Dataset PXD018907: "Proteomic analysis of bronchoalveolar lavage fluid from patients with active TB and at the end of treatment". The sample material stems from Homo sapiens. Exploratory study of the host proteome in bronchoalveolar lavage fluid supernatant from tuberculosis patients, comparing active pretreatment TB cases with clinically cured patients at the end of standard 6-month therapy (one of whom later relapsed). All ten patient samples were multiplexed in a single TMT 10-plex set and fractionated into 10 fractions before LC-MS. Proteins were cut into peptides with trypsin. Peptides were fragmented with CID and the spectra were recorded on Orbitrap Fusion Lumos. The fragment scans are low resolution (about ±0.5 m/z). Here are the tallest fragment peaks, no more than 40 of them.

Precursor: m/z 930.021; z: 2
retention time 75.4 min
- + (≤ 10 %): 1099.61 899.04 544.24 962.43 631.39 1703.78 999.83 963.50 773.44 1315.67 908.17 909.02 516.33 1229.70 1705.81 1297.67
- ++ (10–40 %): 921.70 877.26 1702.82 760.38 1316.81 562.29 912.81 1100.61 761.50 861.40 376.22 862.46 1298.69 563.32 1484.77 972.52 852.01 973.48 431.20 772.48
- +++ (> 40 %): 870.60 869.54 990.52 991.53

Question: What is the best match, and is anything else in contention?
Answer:
1. (tmt)-SNLSETEPPLWK(tmt), probability 99%

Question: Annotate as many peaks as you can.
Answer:
mz,ion
869.54,y5
990.52,b7
760.38,b5
562.29,y2
861.40,b6
376.22,y1
1298.69,y9-17
972.52,b7-18
431.20,b2
772.48,y4
1099.61,y7
544.24,b3
962.43,a7
631.39,b4
1315.67,y9
516.33,a3

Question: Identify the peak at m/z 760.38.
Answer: The ion at m/z 760.38 is b5, corresponding to the first 5 residues (SNLSE), charge 1+.

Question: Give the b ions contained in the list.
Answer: b2, b3, b4, b5, b6 and b7.

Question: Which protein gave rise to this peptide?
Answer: Protein LEG1 homolog (LEG1, Q6P5S2), residues 23 to 34.

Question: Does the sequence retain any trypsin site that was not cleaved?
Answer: No site was missed.